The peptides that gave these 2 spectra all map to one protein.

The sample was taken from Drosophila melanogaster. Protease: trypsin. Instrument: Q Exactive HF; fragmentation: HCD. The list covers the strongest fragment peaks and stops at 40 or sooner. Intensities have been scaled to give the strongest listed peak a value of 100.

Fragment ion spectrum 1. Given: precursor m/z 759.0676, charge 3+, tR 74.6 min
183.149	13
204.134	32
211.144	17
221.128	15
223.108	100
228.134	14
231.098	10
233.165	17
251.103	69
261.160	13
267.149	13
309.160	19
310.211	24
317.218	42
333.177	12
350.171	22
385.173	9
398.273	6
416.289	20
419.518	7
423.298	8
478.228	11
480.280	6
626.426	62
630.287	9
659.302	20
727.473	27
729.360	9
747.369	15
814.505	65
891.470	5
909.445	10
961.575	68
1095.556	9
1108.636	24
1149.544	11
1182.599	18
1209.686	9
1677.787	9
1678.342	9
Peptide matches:
1. SYVQSTVTEATFFSTPLVLGK: confident, 99%
Annotated peaks: PL-CO internal 183.149, y2 204.134, PL internal 211.144, a2 223.108, VQ internal 228.134, TE internal 231.098, b2 251.103, PLV internal 310.211, y3 317.218, b3 350.171, y4 416.289, PLVL internal 423.298, b4 478.228, y6 626.426, y7 727.473, b7-H2O 747.369, y8 814.505, y9 961.575, y10 1108.636, b11-H2O 1149.544, y11 1209.686

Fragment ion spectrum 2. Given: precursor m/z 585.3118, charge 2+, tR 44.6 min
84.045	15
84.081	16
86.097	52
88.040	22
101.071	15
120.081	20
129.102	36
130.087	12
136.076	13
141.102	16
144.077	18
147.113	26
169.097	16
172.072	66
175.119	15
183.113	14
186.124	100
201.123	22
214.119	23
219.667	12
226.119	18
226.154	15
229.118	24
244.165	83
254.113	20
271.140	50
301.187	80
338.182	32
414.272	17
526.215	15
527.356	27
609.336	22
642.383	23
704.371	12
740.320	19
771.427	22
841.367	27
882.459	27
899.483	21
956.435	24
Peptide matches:
1. NGVQEN(deam)LGLPK: confident, 99%
Annotated peaks: imm. E-H2O 84.045, imm. K-NH3 84.081, imm. L/I 86.097, imm. Q 101.071, y1-H2O 129.102, y1-NH3 130.087, a2 144.077, y1 147.113, b2 172.072, N(deam)L-CO internal 201.123, y2-H2O 226.154, N(deam)L internal 229.118, y2 244.165, b3-NH3 254.113, b3 271.140, y4 414.272, y5 527.356, y6 642.383, y7 771.427, y8-NH3 882.459, y8 899.483

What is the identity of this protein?
Malate dehydrogenase, mitochondrial (Mdh2, Q9VEB1).

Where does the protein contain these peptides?
SYVQSTVTEATFFSTPLVLGK (276-296), NGVQENLGLPK (297-307).

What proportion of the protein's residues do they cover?
The sequence coverage is 32 of 336 residues, equal to 10%.